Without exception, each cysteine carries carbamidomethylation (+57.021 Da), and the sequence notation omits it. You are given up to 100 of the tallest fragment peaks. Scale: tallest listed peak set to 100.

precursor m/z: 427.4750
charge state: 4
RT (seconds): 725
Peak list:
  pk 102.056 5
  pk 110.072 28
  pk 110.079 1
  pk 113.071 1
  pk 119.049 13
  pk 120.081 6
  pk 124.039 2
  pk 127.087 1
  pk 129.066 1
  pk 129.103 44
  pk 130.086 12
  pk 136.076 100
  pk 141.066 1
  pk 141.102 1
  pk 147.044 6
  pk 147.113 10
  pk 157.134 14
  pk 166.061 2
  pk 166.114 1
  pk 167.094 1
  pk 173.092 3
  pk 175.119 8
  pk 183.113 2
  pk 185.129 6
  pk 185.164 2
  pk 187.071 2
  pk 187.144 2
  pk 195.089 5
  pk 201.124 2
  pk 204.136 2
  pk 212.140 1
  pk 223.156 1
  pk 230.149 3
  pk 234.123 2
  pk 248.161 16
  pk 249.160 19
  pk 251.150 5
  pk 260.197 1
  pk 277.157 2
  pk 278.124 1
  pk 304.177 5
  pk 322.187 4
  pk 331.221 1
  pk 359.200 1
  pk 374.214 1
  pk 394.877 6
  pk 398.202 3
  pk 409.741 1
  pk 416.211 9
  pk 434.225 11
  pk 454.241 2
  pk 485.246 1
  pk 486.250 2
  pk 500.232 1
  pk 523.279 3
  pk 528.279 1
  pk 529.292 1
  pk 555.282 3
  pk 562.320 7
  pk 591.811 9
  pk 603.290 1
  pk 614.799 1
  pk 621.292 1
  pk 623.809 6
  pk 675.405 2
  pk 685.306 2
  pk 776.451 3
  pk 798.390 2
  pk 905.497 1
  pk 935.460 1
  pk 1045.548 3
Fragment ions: 147.113 -> y1+ +K, 248.161 -> y2+ +T, 434.225 -> y4+ +GE, 562.320 -> y5+ +K, 675.405 -> y6+ +L, 776.451 -> y7+ +T, 905.497 -> y8+ +E, 555.282 -> y10++ +GM[Oxidation], 623.809 -> y11++ +H, 416.211 -> y11+++, 277.157 -> b2+ +YL, 129.103 -> y1-H2O+, 130.086 -> y1-NH3+, 230.149 -> y2-H2O+, 1045.548 -> y10-CH4SO+, 523.279 -> y10-CH4SO++, 591.811 -> y11-CH4SO++, 614.799 -> y11-H2O++, 249.160 -> a2+, 157.134 -> int(LA-CO), 167.094 -> int(HG-CO), 185.129 -> int(LA), 187.071 -> int(GE), 195.089 -> int(HG), 223.156 -> int(IH-CO), 251.150 -> int(IH), 322.187 -> int(AIH), 102.056 -> imm. E, 110.072 -> imm. H, 136.076 -> imm. Y
Candidate: YLAIHGM[Oxidation]ETLKGETK
Assignment confidence: 0.99
Formula: C75H123N19O24S; Theoretical neutral mass: 1705.8709 Da; Error: -0.0 ppm; Bond coverage: 10 of 14; Measured neutral mass: 1705.871 Da

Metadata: The sample was obtained from Homo sapiens. enzyme=trypsin. The spectra were recorded with HCD fragmentation.